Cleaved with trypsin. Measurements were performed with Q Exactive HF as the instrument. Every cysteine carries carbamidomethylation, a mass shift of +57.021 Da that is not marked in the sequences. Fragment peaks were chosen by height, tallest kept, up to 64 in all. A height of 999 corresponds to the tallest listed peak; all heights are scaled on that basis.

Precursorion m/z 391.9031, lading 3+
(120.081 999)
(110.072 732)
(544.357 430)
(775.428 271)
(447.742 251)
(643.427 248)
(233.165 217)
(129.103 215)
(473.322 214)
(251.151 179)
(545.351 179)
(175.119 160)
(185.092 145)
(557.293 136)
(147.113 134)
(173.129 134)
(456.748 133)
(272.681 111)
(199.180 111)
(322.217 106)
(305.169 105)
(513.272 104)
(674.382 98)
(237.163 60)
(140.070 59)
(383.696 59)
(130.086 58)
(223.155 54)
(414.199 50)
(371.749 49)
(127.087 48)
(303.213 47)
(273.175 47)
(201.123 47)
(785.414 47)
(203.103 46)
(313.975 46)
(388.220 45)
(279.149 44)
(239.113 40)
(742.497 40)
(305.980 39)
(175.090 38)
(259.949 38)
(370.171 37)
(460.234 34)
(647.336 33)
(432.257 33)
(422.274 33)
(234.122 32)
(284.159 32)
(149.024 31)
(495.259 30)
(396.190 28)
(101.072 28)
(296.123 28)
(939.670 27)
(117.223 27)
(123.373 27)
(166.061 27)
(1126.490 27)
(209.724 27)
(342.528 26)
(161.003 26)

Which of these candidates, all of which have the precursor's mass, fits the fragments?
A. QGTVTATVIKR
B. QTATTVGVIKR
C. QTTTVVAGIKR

Answer C: QTTTVVAGIKR. Matched fragment ions of the b and y series: 2 for A, 2 for B and 11 for C.

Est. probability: 0.99
What each peak is: 101.072 -> a1; 175.119 -> y1; 237.163 -> y4++; 272.681 -> y5++; 303.213 -> y2; 322.217 -> y6++; 371.749 -> y7++; 414.199 -> b4-H2O; 422.274 -> y8++; 473.322 -> y4; 513.272 -> b5-H2O; 544.357 -> y5; 643.427 -> y6; 742.497 -> y7